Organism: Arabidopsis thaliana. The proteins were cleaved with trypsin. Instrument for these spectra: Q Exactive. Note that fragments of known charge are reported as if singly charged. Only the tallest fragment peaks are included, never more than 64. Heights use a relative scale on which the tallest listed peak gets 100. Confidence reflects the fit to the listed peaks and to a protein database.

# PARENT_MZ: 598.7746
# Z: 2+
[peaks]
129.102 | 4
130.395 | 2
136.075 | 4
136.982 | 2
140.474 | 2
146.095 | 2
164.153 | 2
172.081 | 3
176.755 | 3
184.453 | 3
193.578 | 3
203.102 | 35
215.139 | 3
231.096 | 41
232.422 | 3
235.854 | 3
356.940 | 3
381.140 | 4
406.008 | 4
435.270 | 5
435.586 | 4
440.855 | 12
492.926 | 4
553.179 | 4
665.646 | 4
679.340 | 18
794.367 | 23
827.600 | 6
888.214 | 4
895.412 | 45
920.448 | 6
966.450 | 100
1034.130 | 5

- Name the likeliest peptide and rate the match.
  TEATDEDIFR
Assignment confidence: confident
Alternatives: none found

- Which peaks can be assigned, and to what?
  203.102 [a2]; 231.096 [b2]; 435.270 [y3]; 679.340 [y5]; 794.367 [y6]; 895.412 [y7]; 966.450 [y8]

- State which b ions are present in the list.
  b2.

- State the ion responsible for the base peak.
  m/z 966.450: y8, the last 8 residues (ATDEDIFR), charge 1+.

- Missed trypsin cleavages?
  Count: 0.

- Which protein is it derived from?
  Nuclear pore complex protein NUP133 (NUP133, F4IGA5), residues 930 to 939 (shared; other genes: 4).